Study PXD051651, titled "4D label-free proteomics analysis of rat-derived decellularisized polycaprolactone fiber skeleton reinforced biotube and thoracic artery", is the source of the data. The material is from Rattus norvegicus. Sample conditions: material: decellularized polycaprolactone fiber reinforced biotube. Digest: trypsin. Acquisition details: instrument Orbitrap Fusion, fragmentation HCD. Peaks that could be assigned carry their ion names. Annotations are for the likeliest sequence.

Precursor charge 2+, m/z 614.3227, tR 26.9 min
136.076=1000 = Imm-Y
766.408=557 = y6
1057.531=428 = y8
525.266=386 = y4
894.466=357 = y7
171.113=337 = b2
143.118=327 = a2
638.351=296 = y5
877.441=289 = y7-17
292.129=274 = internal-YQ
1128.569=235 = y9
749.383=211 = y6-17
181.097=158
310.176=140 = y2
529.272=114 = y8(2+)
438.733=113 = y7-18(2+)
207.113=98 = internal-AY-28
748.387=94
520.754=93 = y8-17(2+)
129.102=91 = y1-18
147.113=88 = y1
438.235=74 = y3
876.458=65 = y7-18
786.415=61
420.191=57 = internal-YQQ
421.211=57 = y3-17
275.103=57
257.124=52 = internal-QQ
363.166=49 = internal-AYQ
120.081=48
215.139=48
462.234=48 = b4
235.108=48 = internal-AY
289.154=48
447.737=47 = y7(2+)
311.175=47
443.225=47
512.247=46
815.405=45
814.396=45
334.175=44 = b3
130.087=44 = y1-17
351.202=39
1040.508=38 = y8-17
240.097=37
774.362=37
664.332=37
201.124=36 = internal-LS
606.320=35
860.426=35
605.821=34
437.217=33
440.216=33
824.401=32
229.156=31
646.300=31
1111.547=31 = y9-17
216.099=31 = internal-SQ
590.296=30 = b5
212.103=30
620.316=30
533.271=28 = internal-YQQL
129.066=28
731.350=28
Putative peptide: VAYQQLSQYK
Match probability: 0.99
Other possibilities: none found
Mods: none; Elemental formula: C56H86N14O17; Theoretical neutral mass: 1226.6295 Da; Error: +1.1 ppm; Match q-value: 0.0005; Residues the ladder does not order: none